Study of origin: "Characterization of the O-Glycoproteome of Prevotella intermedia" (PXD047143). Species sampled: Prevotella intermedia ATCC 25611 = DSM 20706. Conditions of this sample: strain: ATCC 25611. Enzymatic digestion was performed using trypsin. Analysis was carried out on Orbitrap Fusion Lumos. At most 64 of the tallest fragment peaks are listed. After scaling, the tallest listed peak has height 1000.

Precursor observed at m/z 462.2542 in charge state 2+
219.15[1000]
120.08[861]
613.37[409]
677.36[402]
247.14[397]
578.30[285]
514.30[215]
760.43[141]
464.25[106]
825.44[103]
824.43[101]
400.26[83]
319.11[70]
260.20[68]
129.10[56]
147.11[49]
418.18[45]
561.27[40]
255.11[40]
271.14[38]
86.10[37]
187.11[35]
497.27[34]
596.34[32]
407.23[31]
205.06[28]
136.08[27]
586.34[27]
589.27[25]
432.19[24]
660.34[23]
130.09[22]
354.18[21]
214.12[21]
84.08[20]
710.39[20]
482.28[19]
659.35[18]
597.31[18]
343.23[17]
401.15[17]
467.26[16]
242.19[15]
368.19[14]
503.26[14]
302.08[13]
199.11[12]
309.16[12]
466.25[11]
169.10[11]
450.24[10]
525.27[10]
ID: VFVNGM[+15.9949]LK [99%]
Modifications: oxidation on M6; Monoisotopic mass: 922.4946 Da; Cleavages seen: 7 of 7; Measured neutral mass: 922.494 Da
Fragment assignments: imm(K-NH3) = 84.08, imm(L/I) = 86.10, imm(F) = 120.08, y1-H2O+ = 129.10, y1-NH3+ = 130.09, y1+ = 147.11, int. GM[+15.9949] = 205.06, int. VN = 214.12, a2+ = 219.15, y2-H2O+ = 242.19, b2+ = 247.14, y2+ = 260.20, int. VNG = 271.14, int. NGM[+15.9949] = 319.11, y3-CH4SO+ = 343.23, y4-CH4SO+ = 400.26, y3+ = 407.23, int. VNGM[+15.9949] = 418.18, int. NGM[+15.9949]L = 432.19, y4+ = 464.25, y5-CH4SO+ = 514.30, y5-NH3+ = 561.27, y5+ = 578.30, y6-CH4SO+ = 613.37, y6-NH3+ = 660.34, y6+ = 677.36, y7-CH4SO+ = 760.43, y7+ = 824.43, y7+ 13C = 825.44